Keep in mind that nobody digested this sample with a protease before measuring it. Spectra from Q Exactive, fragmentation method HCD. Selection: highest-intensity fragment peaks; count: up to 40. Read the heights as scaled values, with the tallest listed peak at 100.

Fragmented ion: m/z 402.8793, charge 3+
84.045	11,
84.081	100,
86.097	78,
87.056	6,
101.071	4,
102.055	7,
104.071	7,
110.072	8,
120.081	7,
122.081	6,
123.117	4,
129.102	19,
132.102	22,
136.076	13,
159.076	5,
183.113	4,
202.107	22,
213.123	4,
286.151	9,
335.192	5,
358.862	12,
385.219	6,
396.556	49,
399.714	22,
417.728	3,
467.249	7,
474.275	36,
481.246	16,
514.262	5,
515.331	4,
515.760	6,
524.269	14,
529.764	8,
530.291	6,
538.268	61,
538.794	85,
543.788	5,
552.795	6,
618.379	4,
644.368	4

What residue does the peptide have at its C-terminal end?
The residue is leucine or isoleucine (L/I).

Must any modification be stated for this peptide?
No, there is none to report.

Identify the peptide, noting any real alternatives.
REVQREYNL
Chance of being right: 98%

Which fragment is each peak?
imm(L/I) at 86.097; b8^2 at 538.268; y1 at 132.102; b6^2 at 399.714; b7^2 at 481.246; imm(Y) at 136.076; imm(E-H2O) at 84.045; b2 at 286.151; imm(E) at 102.055; b3 at 385.219; imm(N) at 87.056; b5^2 at 335.192; imm(Q) at 101.071